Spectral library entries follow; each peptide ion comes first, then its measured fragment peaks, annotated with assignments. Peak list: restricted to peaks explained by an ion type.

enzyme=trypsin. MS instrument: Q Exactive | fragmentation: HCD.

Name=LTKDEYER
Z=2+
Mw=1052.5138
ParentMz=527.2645
m/e        INTENSITY  Annotation
74.06      11         imm. T
84.04      11         imm. E-H2O
84.08      39         imm. K-NH3
86.10      100        imm. L/I
88.04      3          imm. D
102.06     5          imm. E
136.08     21         imm. Y
158.09     3          y1-NH3
175.12     26         y1
187.14     29         a2
197.13     3          b2-H2O
212.14     5          int TK-H2O
215.14     13         b2
230.15     13         int TK
304.16     3          y2
411.68     16         y6-NH3^2
420.20     35         y6^2
461.72     5          y7-H2O^2
467.22     13         y3
470.72     30         y7^2
518.26     4          prec-H2O^2
596.27     24         y4
694.26     3          y5-NH3
711.29     73         y5
839.39     36         y6
940.44     15         y7
Probability: 99%